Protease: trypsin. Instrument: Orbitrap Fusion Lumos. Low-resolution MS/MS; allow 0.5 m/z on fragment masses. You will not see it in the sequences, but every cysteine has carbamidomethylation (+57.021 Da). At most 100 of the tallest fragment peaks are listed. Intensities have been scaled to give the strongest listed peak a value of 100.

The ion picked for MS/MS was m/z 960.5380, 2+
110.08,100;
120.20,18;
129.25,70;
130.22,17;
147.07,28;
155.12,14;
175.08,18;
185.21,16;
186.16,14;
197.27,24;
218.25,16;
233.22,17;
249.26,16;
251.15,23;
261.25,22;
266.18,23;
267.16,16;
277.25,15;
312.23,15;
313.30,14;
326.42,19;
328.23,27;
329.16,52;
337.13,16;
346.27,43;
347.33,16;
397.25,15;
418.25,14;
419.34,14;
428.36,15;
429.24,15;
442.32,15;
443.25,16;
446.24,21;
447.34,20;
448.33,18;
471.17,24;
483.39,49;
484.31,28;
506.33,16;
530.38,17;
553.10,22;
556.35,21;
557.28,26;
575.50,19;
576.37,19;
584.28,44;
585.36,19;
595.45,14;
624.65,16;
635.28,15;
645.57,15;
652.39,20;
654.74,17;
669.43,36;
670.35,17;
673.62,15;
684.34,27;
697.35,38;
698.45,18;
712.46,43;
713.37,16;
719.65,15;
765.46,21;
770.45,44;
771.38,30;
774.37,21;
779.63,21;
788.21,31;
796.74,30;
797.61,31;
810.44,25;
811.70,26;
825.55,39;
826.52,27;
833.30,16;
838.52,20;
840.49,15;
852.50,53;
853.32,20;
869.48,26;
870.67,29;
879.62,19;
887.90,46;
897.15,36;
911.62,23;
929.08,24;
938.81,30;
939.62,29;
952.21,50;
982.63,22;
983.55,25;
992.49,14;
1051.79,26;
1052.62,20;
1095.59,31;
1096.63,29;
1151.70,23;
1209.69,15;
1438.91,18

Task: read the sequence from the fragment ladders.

Neutral mass 1919.061 Da (precursor m/z 960.5380, 2+).

y ladder as read from the C-terminus, with water plus a proton (19.018) as the base:
y1 147.07: +128.05 = K/Q
y2 218.25: +71.18 = A
y3 346.27: +128.02 = K/Q
y4 483.39: +137.12 = H
y? 669.43: +186.04 = perhaps W, or A + D, or E + G, or S + V (order unknown)
y? 770.45: +101.02 = T
y? 869.48: +99.03 = V
y? 982.63: +113.15 = L/I
y? 1095.59: +112.96 = L/I
End of the y ladder to MH+: 824.48 = a stretch of undetermined residues

b series, reading in from the N-terminus, initial value a proton (1.007):
b? 446.24: +445.23 = a stretch of undetermined residues
b? 575.50: +129.26 = E
b? 712.46: +136.96 = H
b? 825.55: +113.09 = L/I
b? 1051.79: +226.24 = perhaps E + P, or L/I + L/I (order unknown)

That gives [gap 445.23]EHLLLVT[gap 186.04]H(K/Q)A(K/Q); these steps do not settle the rest. I and L are not distinguished.

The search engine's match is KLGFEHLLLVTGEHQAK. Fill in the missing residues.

445.23: KLGF, 445.269 by calculation
186.04: GE, 186.064 by calculation
Its calculated mass is 1919.063 Da, and the precursor gives 1919.061.

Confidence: near certain, 99%
Peak identities:
- immonium H, 110.08
- immonium F, 120.20
- y1-H2O, 129.25
- y1, 147.07
- y2, 218.25
- y3-H2O, 328.23
- y3, 346.27
- b4-H2O, 428.36
- b4, 446.24
- y4, 483.39
- b5, 575.50
- y6-NH3, 652.39
- y6, 669.43
- y6 iso1, 670.35
- y12²⁺, 673.62
- b6, 712.46
- b6 iso1, 713.37
- y7, 770.45
- b14²⁺, 788.21
- y14²⁺, 811.70
- b7, 825.55
- b7 iso1, 826.52
- y8, 869.48
- y9, 982.63
- b9, 1051.79
- b9 iso1, 1052.62
- y10, 1095.59